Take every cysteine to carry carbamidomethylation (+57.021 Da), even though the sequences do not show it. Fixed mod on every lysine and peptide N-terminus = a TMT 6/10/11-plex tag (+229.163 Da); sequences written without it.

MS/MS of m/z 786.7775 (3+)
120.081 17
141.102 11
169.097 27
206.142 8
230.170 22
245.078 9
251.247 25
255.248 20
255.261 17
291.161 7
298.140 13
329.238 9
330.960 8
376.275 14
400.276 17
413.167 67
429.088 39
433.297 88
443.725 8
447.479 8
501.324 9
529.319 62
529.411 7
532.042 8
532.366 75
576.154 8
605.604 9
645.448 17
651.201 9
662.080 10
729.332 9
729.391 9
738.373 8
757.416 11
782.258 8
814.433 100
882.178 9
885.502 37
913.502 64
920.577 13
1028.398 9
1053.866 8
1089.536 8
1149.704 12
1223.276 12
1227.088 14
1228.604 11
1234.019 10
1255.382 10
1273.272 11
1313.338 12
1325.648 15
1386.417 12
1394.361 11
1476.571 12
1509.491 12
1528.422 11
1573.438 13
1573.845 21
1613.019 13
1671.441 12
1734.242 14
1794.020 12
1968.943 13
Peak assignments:
ion	m/z
y1 +K	376.275
y2 +G	433.297
y3 +V	532.366
y4 +L	645.448
y6 +FQ	920.577
b1 +V	329.238
b2 +A	400.276
b3 +E	529.319
b5 +PM	757.416
b6 +G	814.433
b7 +V	913.502
a3	501.324
a7	885.502
int PA-CO	141.102
int PA	169.097
int ED	245.078
int AEP	298.140
int PAED	413.167
imm. F	120.081
tag ion	230.170
Sequence: VAEPMGVPAEDIFQLVGK
Chance of being right: 99%
Mods: only the fixed ones; Chemical formula: C102[13C]8H178N22[15N]2O30S; Calculated mass: 2357.3070 Da; Precursor mass error: +1.5 ppm; Explained intensity: 56%; Bond coverage: 11 of 17; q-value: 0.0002; Taxon: Cyprinodon variegatus; Neutral mass: 2357.311 Da

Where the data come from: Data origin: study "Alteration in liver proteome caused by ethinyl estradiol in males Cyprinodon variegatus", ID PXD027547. The origin of the sample is Cyprinodon variegatus. Sample conditions: run type: fraction series; material: liver; sex: male; TMT mix: 5 ethinyl estradiol 100 ng/L pools and 5 solvent control (DMSO) pools; time: 7 days exposure. The protein sample was treated with trypsin for digestion. The mass spectrometer was LTQ Orbitrap Elite.